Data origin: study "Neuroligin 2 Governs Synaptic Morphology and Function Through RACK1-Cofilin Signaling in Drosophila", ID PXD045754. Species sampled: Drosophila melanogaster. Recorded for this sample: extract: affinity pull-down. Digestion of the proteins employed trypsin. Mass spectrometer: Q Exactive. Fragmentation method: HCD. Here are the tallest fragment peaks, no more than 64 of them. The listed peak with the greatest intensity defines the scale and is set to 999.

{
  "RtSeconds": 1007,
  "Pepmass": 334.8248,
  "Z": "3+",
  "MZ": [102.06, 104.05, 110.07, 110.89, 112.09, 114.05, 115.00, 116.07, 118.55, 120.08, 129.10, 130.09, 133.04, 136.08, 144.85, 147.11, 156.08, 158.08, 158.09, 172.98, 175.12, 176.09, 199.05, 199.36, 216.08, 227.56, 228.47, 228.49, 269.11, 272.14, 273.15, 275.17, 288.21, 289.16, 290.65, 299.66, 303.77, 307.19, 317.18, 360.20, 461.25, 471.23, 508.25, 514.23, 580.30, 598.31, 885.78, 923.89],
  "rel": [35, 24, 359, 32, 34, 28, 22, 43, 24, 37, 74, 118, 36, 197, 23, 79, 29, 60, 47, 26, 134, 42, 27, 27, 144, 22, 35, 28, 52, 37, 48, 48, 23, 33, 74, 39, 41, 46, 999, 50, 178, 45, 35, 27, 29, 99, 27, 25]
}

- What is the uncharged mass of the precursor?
  First m/z − 1.00728, then × 3: 1001.453 Da.

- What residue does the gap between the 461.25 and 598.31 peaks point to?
  The step is 137.06; histidine (H) has residue mass 137.06 and matches it.

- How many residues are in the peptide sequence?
  The peptide has 8 residues.

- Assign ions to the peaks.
  104.05 is M immonium | 110.07 is H immonium | 112.09 is R-NH3 immonium | 133.04 is C(cam) immonium | 158.09 is y1-NH3 | 175.12 is y1 | 272.14 is y2-NH3 | 289.16 is y2 | 290.65 is y5-H2O(2+) | 299.66 is y5(2+) | 360.20 is y3 | 461.25 is y4 | 580.30 is y5-H2O | 598.31 is y5

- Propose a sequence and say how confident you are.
  LC[Carbamidomethyl]MHTANR (99%)

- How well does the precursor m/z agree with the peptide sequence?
  Error -0.9 ppm vs. calculated m/z 334.8251.